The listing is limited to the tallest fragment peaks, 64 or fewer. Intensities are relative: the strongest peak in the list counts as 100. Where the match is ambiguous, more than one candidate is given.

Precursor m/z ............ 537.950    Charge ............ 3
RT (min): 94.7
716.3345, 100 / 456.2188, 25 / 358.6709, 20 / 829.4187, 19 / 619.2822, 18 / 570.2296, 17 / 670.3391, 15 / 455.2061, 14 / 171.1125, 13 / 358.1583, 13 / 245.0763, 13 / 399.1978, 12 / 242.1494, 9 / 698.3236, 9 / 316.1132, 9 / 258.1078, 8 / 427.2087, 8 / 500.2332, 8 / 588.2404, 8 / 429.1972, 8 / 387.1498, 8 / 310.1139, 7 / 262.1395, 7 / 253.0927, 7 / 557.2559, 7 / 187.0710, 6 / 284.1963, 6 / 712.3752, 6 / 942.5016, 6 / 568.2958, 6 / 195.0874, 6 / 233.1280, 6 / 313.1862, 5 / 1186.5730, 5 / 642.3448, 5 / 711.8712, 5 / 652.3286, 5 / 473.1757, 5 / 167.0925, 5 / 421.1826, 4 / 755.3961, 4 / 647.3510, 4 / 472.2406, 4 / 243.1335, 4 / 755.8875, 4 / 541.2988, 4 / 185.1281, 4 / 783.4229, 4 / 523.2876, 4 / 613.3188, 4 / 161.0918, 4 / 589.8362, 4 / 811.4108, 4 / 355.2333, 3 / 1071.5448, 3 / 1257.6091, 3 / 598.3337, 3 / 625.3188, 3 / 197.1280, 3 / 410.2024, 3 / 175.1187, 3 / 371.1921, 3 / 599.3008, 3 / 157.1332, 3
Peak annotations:
  262.1395 y2 +DK
  399.1978 y3 +H
  456.2188 y4 +G
  619.2822 y5 +Y
  716.3345 y6 +P
  358.6709 y6(2+)
  829.4187 y7 +L
  942.5016 y8 +L
  1071.5448 y9 +E
  1186.5730 y10 +D
  1257.6091 y11 +A
  171.1125 b2 +LG
  284.1963 b3 +I
  355.2333 b4 +A
  541.2988 b6 +AD
  670.3391 b7 +E
  783.4229 b8 +L
  698.3236 y6-H2O
  811.4108 y7-H2O
  523.2876 b6-H2O
  652.3286 b7-H2O
  642.3448 a7
  157.1332 int. IA-CO
  167.0925 int. GH-CO
  185.1281 int. IA
  187.0710 int. AD
  195.0874 int. GH
  242.1494 int. GIA
  243.1335 int. EL
  245.0763 int. DE
  253.0927 int. HD
  258.1078 int. AAD
  310.1139 int. GHD
  313.1862 int. GIAA
  316.1132 int. ADE
  358.1583 int. DEL
  371.1921 int. IAAD
  387.1498 int. AADE
  429.1972 int. ADEL
  455.2061 int. PYGH
  473.1757 int. YGHD
  570.2296 int. PYGHD
Proposed peptide: LGIAADELLPYGHDK (0.99)
Mods: none; Share of listed intensity explained: 81%; Bonds covered: 12 of 14; Protein: Formate--tetrahydrofolate ligase (fhs1, Q5LNV0); Observed mass: 1610.828 Da; Order not fixed by the main ion series: L1-G2, D14-K15

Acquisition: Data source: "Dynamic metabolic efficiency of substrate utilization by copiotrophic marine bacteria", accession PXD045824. Species listed for the study: Alteromonas macleodii and Ruegeria pomeroyi DSS-3. Recorded for this sample: strain: DSS-3; material: cells; medium: acetate. The digest was prepared with trypsin. Instrument for these spectra: Orbitrap Fusion.